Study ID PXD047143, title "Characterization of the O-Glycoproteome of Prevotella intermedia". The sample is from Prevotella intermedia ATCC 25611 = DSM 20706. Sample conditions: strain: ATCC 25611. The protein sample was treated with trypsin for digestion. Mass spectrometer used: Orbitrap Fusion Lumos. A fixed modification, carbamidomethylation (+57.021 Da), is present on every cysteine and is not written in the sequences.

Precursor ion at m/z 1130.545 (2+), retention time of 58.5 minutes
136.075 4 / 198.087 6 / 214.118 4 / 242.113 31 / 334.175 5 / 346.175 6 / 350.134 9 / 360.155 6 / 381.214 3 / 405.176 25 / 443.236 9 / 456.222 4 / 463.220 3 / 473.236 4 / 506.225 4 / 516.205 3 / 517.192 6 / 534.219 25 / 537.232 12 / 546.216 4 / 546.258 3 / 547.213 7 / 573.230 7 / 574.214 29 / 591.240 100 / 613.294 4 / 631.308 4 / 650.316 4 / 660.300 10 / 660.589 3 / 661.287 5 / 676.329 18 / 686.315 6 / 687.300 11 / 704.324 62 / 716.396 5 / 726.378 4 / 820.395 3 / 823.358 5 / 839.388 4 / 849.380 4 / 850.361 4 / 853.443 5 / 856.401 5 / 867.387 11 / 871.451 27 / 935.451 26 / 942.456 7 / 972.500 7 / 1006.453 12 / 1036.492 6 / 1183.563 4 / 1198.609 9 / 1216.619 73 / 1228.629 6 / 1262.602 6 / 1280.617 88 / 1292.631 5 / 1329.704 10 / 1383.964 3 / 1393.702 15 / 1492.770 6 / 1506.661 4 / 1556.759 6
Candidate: [Delta:H(2)C(2)]-TNYEGLYIPFTPTSIM[Oxidation]DGAK
Reliability: 0.75
Next best: none of these (prob. 0.25)
Observed mass: 2259.075 Da
Ion assignments:
591.240 b5
1280.617 y12
1216.619 y12-64
704.324 b6
242.113 b2
574.214 b5-17
871.451 y9-64
935.451 y9
534.219 b4
405.176 b3
676.329 a6
1393.702 y13
537.232 y5
867.387 b7
687.300 b6-17
1329.704 y13-64
350.134 int YEG
972.500 y10-64
573.230 b5-18
1492.770 y14-64
686.315 b6-18
346.175 int PFT
517.192 b4-17
1262.602 y12-18
1556.759 y14
1036.492 y10
334.175 int GLY
661.287 int PTSIM[Oxidation]D
473.236 y5-64
650.316 y6
850.361 b7-17
849.380 b7-18
631.308 int PFTPTS
214.118 a2
136.075 imm. Y
839.388 a7
1183.563 y11
506.225 a4
516.205 b4-18
546.258 int PTSIM[Oxidation]
463.220 int YEGL